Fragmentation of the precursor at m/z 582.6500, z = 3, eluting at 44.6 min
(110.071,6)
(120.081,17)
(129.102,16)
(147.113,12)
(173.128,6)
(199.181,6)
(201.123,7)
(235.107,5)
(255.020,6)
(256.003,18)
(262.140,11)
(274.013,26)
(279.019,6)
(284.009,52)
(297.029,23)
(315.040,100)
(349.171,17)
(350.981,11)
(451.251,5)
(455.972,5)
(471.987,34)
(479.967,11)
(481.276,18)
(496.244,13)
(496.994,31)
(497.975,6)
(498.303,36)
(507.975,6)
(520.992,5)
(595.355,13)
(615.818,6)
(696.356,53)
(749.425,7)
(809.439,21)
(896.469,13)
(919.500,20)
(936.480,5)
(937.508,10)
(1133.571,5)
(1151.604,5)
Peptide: KALNAPPGTSLISFSDK (confidence 99%)
PTMs: none | Mass error: -4.5 ppm | Share of listed intensity explained: 45% | From protein: Alanine--glyoxylate aminotransferase (AGXT, P21549)
Labelled peaks:
696.36: y6+
498.30: b5+
809.44: y7+
919.50: b10-H2O+
481.28: b5-NH3+
120.08: imm F
349.17: y3+
129.10: y1-H2O+
595.36: b6+
896.47: y8+
496.24: y4+
147.11: y1+
262.14: y2+
937.51: b10+
201.12: internal SL
749.43: b8+
615.82: y12-H2O++
173.13: internal SL-CO
235.11: internal SF

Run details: The specimen is from Homo sapiens. Fragmentation by HCD.